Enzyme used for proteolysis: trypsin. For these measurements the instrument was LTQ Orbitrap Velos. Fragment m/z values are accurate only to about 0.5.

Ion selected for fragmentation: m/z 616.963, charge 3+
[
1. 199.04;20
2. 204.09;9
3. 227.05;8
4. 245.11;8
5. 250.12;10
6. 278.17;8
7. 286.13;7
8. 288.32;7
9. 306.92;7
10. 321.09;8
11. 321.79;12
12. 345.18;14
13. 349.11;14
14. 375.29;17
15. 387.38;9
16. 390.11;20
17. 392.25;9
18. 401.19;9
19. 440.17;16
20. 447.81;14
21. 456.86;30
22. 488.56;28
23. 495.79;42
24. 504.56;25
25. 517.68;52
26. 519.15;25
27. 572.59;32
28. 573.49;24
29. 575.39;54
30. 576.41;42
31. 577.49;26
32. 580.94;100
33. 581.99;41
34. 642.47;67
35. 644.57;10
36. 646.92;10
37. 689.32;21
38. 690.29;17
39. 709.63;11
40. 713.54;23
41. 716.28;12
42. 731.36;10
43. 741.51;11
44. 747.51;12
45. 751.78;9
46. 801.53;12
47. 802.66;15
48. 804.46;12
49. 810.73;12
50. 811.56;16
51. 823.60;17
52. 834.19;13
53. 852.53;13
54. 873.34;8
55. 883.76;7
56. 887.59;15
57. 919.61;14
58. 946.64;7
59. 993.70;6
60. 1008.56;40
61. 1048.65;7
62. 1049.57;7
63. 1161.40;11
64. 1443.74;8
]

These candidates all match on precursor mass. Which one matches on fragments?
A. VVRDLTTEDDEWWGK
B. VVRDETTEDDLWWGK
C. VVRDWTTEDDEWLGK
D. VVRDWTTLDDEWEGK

Choice B (VVRDETTEDDLWWGK).

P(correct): 0.99
Fragment ions:
m/z 199.04: b2+
m/z 204.09: y2+
m/z 345.18: y5++
m/z 390.11: y3+
m/z 392.25: b7-H2O++
m/z 401.19: b7++
m/z 456.86: b8-H2O++
m/z 575.39: y9++
m/z 580.94: b10++
m/z 689.32: y5+
m/z 801.53: b7+
m/z 804.46: y6+
m/z 823.60: b13++
m/z 1048.65: y8+